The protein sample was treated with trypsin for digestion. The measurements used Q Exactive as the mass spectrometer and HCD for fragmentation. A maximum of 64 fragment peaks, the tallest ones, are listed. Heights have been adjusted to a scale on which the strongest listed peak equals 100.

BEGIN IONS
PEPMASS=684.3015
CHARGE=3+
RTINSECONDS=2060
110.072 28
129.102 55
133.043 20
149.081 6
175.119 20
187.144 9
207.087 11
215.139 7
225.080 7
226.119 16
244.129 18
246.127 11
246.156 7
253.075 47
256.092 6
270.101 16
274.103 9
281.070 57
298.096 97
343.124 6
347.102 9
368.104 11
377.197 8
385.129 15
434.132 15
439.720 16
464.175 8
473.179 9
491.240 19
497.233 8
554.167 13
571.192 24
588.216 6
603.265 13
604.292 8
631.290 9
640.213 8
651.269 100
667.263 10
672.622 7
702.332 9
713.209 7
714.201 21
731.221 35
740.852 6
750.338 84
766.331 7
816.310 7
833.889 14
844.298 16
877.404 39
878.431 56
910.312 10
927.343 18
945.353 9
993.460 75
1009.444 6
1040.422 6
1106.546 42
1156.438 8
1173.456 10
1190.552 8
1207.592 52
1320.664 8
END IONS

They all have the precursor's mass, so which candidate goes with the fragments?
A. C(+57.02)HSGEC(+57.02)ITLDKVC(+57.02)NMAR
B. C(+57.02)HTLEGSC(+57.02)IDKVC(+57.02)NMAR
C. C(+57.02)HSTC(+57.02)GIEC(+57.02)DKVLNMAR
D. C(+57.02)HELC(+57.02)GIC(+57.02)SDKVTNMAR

Chosen: A (C(+57.02)HSGEC(+57.02)ITLDKVC(+57.02)NMAR).

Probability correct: 99%
Identified fragments: 175.119 [y1 +R], 246.156 [y2 +A], 377.197 [y3 +M], 491.240 [y4 +N], 246.127 [y4²⁺], 651.269 [y5 +C(+57.02)], 750.338 [y6 +V], 878.431 [y7 +K], 439.720 [y7²⁺], 993.460 [y8 +D], 497.233 [y8²⁺], 1106.546 [y9 +L], 1207.592 [y10 +T], 604.292 [y10²⁺], 1320.664 [y11 +I], 740.852 [y12²⁺ +C(+57.02)], 833.889 [y14²⁺ +GE], 877.404 [y15²⁺ +S], 298.096 [b2 +C(+57.02)H], 385.129 [b3 +S], 571.192 [b5 +GE], 731.221 [b6 +C(+57.02)], 844.298 [b7 +I], 945.353 [b8 +T], 473.179 [b8²⁺], 1173.456 [b10 +LD], 1190.552 [y10-NH3], 713.209 [b6-H2O], 927.343 [b8-H2O], 464.175 [b8-H2O²⁺], 1040.422 [b9-H2O], 133.043 [a1], 270.101 [a2], 816.310 [a7], 187.144 [IT-CO internal], 215.139 [IT internal], 244.129 [DK internal], 256.092 [SGE-H2O internal], 274.103 [SGE internal], 347.102 [GEC(+57.02) internal], 434.132 [SGEC(+57.02) internal], 110.072 [Imm-H]